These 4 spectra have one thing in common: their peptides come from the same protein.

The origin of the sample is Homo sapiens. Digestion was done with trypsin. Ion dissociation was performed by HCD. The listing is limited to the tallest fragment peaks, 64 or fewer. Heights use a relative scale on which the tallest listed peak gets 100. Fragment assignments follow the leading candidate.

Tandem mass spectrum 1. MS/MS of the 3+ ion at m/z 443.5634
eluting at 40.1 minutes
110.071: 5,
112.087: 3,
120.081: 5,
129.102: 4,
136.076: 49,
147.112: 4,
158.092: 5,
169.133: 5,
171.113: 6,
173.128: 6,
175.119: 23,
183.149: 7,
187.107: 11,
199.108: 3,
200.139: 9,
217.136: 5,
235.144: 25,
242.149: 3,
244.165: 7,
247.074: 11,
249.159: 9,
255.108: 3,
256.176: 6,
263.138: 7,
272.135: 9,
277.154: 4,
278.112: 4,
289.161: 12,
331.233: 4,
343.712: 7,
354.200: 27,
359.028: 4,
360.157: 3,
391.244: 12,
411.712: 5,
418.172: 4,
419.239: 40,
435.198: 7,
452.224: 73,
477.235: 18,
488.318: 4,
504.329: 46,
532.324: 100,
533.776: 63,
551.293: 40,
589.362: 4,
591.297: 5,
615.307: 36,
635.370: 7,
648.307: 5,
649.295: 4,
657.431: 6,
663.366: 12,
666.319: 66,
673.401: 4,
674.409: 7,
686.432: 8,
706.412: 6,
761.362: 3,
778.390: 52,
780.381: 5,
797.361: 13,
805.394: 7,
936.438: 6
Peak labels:
ion	m/z
y(1)	175.119
y(2)	289.161
y(3)	452.224
y(4)	551.293
y(5)	666.319
y(6)	797.361
b(2)	256.176
b(3)	419.239
b(4)	532.324
b(5)	663.366
b(6)	778.390
y(1)-17	158.092
y(2)-17	272.135
y(3)-17	435.198
y(5)-18	648.307
y(5)-17	649.295
b(2)-17(2+)	120.081
b(6)-17	761.362
a(3)	391.244
a(4)	504.329
a(5)	635.370
VY-28 internal	235.144
MD internal	247.074
YI-28 internal	249.159
VY internal	263.138
YI internal	277.154
YN internal	278.112
IMD internal	360.157
R-17 immonium	112.087
Y immonium	136.076
Candidates, best first:
1. RVYIMDVYNR, probability 0.99

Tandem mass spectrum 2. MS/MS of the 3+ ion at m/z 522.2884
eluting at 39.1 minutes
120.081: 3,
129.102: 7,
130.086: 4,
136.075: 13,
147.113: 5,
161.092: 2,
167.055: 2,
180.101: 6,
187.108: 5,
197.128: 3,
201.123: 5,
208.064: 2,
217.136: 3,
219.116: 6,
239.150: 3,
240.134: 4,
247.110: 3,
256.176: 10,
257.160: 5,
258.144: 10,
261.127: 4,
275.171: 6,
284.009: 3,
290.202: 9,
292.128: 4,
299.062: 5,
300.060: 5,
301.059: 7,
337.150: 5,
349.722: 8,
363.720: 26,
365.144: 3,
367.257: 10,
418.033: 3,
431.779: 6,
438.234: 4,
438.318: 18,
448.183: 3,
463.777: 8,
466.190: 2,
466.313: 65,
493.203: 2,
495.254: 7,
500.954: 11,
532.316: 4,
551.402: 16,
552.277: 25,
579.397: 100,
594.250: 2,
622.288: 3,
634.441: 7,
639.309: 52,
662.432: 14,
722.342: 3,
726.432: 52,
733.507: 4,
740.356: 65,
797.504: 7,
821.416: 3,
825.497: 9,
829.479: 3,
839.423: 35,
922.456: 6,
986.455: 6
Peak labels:
ion	m/z
y(1)	147.113
y(2)	275.171
y(3)	438.234
y(4)	495.254
y(5)	552.277
y(6)	639.309
y(7)	740.356
y(8)	839.423
y(9)	986.455
b(2)	256.176
b(4)	466.313
b(5)	579.397
b(5)(2+)	290.202
b(6)	726.432
b(6)(2+)	363.720
b(7)	825.497
b(8)(2+)	463.777
y(1)-18	129.102
y(1)-17	130.086
y(2)-18	257.160
y(2)-17	258.144
y(6)-17	622.288
y(7)-18	722.342
y(8)-18	821.416
y(9)-64	922.456
b(2)-17	239.150
b(2)-17(2+)	120.081
b(6)-64	662.432
a(4)	438.318
a(5)	551.402
a(7)	797.504
precursor-64(3+)	500.954
VP internal	197.128
VT internal	201.123
M(+15.99)V-28 internal	219.116
M(+15.99)V internal	247.110
LM(+15.99) internal	261.127
YQ internal	292.128
SGGY internal	365.144
Y immonium	136.075
Candidates, best first:
1. RVPILM(+15.99)VTSGGYQK, probability 0.99

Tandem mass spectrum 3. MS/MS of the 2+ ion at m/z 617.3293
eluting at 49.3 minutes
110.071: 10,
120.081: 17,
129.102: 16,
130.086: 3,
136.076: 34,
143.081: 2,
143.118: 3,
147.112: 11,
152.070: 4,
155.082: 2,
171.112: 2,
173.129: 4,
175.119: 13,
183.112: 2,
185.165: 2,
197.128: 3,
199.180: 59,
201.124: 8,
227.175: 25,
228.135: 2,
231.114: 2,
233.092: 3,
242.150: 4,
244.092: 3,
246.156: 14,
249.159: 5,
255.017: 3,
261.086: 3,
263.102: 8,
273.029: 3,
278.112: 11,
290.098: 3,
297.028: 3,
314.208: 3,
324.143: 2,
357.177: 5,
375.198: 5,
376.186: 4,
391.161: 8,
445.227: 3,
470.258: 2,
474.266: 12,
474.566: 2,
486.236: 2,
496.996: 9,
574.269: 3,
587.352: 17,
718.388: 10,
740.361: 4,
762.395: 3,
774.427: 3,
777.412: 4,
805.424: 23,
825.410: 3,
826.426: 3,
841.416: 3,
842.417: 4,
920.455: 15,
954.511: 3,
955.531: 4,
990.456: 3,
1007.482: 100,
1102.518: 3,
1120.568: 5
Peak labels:
ion	m/z
y(1)	175.119
y(2)	246.156
y(3)	375.198
y(4)	474.266
y(5)	587.352
y(6)	718.388
y(7)	805.424
y(8)	920.455
y(9)	1007.482
y(10)	1120.568
b(2)	227.175
b(3)	314.208
y(9)-17	990.456
a(2)	199.180
LS-28 internal	173.129
LS-18 internal	183.112
LS internal	201.124
SDS internal	290.098
Candidates, best first:
1. LLSDSMLVEAR, probability 0.99

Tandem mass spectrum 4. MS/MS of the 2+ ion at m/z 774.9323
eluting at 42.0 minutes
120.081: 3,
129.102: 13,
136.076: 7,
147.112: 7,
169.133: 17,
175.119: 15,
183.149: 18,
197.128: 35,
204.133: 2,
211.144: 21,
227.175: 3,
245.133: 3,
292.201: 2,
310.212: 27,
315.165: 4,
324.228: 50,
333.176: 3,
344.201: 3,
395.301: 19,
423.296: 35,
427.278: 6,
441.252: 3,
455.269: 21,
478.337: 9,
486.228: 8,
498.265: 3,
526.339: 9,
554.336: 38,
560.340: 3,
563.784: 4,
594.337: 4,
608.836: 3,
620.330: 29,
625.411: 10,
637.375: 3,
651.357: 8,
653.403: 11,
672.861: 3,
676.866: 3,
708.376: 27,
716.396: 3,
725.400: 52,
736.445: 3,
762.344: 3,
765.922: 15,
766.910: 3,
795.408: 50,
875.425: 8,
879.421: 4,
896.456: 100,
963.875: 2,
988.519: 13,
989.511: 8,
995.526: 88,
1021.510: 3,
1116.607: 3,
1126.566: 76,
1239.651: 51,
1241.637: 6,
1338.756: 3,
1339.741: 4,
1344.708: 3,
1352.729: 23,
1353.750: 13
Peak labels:
ion	m/z
y(1)	175.119
y(4)	594.337
y(5)	651.357
y(6)	708.376
y(7)	795.408
y(8)	896.456
y(9)	995.526
y(9)(2+)	498.265
y(10)	1126.566
y(10)(2+)	563.784
y(11)	1239.651
y(11)(2+)	620.330
y(12)	1352.729
y(12)(2+)	676.866
y(13)(2+)	725.400
b(2)	197.128
b(3)	310.212
b(4)	423.296
b(5)	554.336
b(6)	653.403
y(8)-17	879.421
y(13)-18(2+)	716.396
b(3)-18	292.201
b(7)-18	736.445
a(2)	169.133
a(4)	395.301
a(5)	526.339
a(6)	625.411
precursor-18(2+)	765.922
PI-28 internal	183.149
PI internal	211.144
IL internal	227.175
LM internal	245.133
PIL internal	324.228
LMV internal	344.201
PILM internal	455.269
Y immonium	136.076
Candidates, best first:
1. VPILMVTSGGYQKR, probability 0.99

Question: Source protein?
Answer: Histone deacetylase 11 (HDAC11, Q96DB2).

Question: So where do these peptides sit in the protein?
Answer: LLSDSMLVEAR (54-64), RVYIMDVYNR (197-206), RVPILMVTSGGYQK (293-306), VPILMVTSGGYQKR (294-307).

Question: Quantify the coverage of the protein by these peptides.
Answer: The peptides cover 36 of the 347 residues, i.e. 10%.